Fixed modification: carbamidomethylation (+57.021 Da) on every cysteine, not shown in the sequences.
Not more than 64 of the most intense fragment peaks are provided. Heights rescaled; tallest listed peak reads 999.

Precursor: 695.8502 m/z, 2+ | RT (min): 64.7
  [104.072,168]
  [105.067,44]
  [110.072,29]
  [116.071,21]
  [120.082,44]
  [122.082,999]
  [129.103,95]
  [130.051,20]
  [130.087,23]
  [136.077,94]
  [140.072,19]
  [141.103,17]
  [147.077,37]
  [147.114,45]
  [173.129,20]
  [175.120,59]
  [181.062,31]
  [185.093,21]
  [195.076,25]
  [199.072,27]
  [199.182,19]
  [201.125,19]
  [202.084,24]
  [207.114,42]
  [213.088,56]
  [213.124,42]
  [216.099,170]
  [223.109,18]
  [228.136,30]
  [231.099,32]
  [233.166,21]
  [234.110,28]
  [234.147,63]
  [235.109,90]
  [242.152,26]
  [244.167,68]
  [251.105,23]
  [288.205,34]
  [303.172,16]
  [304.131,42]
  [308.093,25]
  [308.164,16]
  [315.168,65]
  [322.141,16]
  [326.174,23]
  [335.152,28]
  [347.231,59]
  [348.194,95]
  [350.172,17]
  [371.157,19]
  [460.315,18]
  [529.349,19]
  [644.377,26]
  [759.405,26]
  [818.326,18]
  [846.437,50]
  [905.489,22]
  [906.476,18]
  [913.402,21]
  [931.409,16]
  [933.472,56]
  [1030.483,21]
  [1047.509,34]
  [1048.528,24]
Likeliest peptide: ETINSSDDQILR
Reliability: 90%
Modifications: none; Calculated monoisotopic mass: 1389.6736 Da; Precursor error: +8.8 ppm; Share of listed intensity explained: 13%; Cleavages seen: 9 of 11; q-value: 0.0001; Observed mass: 1389.686 Da
Annotation:
  175.120 y1
  213.088 b2-H2O
  933.472 y8
  846.437 y7
  288.205 y2
  1047.509 y9
  231.099 b2
  644.377 y5
  759.405 y6
  326.174 b3-H2O
  1030.483 y9-NH3
  529.349 y4

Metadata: Species listed for the study: Ixodes scapularis and Oryctolagus cuniculus. Conditions of this sample: extract: urea protein extract, trypsin digest. Enzyme: trypsin. Which instrument? Q Exactive HF.